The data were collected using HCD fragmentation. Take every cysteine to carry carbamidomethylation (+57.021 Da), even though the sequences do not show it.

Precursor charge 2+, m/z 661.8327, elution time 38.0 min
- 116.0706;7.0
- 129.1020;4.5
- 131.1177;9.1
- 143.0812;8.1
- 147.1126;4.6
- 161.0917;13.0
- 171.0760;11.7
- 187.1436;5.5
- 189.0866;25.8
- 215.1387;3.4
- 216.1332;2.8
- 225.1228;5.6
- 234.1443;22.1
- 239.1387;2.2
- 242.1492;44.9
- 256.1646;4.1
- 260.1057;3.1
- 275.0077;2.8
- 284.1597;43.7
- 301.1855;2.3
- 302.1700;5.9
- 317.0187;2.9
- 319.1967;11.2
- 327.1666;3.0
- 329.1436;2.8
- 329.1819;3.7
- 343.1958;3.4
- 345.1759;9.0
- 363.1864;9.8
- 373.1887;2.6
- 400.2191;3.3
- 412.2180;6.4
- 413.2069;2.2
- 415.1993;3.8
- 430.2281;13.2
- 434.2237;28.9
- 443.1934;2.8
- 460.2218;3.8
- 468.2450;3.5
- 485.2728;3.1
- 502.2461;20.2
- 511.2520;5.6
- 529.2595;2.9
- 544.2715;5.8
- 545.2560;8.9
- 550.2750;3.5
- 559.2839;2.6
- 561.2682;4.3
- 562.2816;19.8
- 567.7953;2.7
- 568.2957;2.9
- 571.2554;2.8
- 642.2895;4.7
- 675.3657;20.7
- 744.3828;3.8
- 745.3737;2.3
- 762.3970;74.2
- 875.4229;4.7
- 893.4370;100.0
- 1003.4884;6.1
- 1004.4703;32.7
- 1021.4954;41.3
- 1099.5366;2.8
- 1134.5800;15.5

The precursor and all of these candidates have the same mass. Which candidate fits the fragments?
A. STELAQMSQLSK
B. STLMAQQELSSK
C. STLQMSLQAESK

Final answer: C, STLQMSLQAESK.

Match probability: 99%
Identified fragments: [(147.1126, "y1"), (234.1443, "y2"), (363.1864, "y3"), (434.2237, "y4"), (562.2816, "y5"), (675.3657, "y6"), (762.3970, "y7"), (893.4370, "y8"), (1021.4954, "y9"), (511.2520, "y9(2+)"), (1134.5800, "y10"), (567.7953, "y10(2+)"), (189.0866, "b2"), (302.1700, "b3"), (430.2281, "b4"), (561.2682, "b5"), (129.1020, "y1-H2O"), (216.1332, "y2-H2O"), (345.1759, "y3-H2O"), (544.2715, "y5-H2O"), (545.2560, "y5-NH3"), (329.1819, "y6-H2O(2+)"), (744.3828, "y7-H2O"), (745.3737, "y7-NH3"), (373.1887, "y7-NH3(2+)"), (875.4229, "y8-H2O"), (1003.4884, "y9-H2O"), (1004.4703, "y9-NH3"), (502.2461, "y9-H2O(2+)"), (559.2839, "y10-NH3(2+)"), (171.0760, "b2-H2O"), (284.1597, "b3-H2O"), (412.2180, "b4-H2O"), (161.0917, "a2"), (187.1436, "int. TL-CO"), (215.1387, "int. TL"), (242.1492, "int. LQ"), (260.1057, "int. QM"), (329.1436, "int. QAE"), (343.1958, "int. TLQ"), (400.2191, "int. SLQA"), (460.2218, "int. LQMS"), (568.2957, "y10(2+) isotope")]